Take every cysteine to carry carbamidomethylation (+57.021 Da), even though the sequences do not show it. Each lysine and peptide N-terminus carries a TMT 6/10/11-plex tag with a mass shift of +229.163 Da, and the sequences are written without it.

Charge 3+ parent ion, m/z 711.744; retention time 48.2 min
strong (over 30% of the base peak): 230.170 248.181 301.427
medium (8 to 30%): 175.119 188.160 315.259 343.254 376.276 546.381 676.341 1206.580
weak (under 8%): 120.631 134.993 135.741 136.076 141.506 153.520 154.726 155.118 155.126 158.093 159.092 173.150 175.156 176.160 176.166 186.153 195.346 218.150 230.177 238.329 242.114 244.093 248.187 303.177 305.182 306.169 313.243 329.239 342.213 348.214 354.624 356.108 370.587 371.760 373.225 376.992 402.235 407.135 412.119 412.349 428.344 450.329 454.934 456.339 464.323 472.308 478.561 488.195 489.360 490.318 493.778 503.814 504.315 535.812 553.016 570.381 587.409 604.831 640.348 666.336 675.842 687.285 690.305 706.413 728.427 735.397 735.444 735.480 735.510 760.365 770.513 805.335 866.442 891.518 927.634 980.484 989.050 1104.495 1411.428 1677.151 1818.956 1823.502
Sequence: LLNKPENCCGLK
Confidence: almost certain
PTMs: only the fixed ones | Elemental formula: C84[13C]12H164N21[15N]3O25S2 | Calculated mass: 2132.2055 Da | Intensity explained: 38% | Backbone bonds with an ion: 10 of 11 | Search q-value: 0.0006 | Protein: Inhibitor of nuclear factor kappa-B kinase subunit alpha (Chuk, Q60680) | Protein positions: 106-117 | Precursor neutral mass: 2132.210 Da
Peaks accounted for: {"tag ion": 230.170, "a1": 315.259, "b1": 343.254, "y1": 376.276, "a2": 428.344, "b2": 456.339, "b4++": 464.323, "y2": 489.360, "y3": 546.381, "b3": 570.381, "y4": 706.413, "y5": 866.442, "b4": 927.634, "y6": 980.484, "y8": 1206.580}

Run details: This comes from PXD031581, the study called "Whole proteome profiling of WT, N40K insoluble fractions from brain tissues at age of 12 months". Origin (species): Mus musculus. Recorded for this sample: run type: fraction series; material: hippocampus; time: 12 months of age; extract: RIPA-insoluble fraction (8 M urea, 2% SDS); tmt mix: wild type and N40K transgenic; fraction: 32. The protease here was trypsin. MS2 spectra: HCD, acquired on Q Exactive HF.